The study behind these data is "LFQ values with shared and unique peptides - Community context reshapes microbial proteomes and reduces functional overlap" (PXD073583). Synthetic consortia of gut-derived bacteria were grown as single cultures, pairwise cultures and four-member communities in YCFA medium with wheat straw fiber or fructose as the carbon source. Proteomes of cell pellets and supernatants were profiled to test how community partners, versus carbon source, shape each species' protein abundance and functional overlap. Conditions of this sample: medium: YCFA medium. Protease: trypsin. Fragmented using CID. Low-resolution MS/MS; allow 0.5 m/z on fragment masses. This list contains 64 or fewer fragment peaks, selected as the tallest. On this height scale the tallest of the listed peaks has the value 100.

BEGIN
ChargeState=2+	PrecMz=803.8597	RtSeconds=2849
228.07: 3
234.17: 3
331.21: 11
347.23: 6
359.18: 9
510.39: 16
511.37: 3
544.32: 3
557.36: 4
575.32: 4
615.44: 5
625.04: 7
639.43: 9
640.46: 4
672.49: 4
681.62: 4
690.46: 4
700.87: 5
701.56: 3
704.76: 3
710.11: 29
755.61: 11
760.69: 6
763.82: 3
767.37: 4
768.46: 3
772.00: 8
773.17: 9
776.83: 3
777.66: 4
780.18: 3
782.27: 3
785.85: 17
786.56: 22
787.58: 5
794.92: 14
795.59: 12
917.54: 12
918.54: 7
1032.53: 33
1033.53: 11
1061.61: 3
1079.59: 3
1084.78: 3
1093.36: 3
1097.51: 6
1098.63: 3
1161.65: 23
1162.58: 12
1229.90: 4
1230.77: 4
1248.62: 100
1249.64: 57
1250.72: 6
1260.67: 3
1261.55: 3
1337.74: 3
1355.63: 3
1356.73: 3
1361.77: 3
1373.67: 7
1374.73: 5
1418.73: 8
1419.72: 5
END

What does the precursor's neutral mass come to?
Neutral mass = 2 × (m/z − 1.00728) = 1605.705 Da.

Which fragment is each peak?
m/z 234.17: y2
m/z 347.23: y3
m/z 510.39: y4
m/z 639.43: y5
m/z 917.54: y7
m/z 1032.53: y8
m/z 1161.65: y9
m/z 1248.62: y10
m/z 625.04: y10(2+)
m/z 1361.77: y11
m/z 1418.73: y12
m/z 710.11: y12(2+)
m/z 359.18: b4
m/z 575.32: b6
m/z 690.46: b7
m/z 1097.51: b10
m/z 1260.67: b11
m/z 1373.67: b12
m/z 557.36: b6-18
m/z 1079.59: b10-18
m/z 1355.63: b12-18
m/z 331.21: a4
m/z 794.92: precursor-18(2+)
m/z 511.37: y4 iso1
m/z 640.46: y5 iso1
m/z 918.54: y7 iso1
m/z 1033.53: y8 iso1
m/z 1098.63: b10 iso1
m/z 1162.58: y9 iso1
m/z 1249.64: y10 iso1
m/z 1261.55: b11 iso1
m/z 1356.73: b12-18 iso1
m/z 1374.73: b12 iso1
m/z 1419.72: y12 iso1

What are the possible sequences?
STGISEDDYEYLSK
Confidence: 99%

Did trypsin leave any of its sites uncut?
There are none.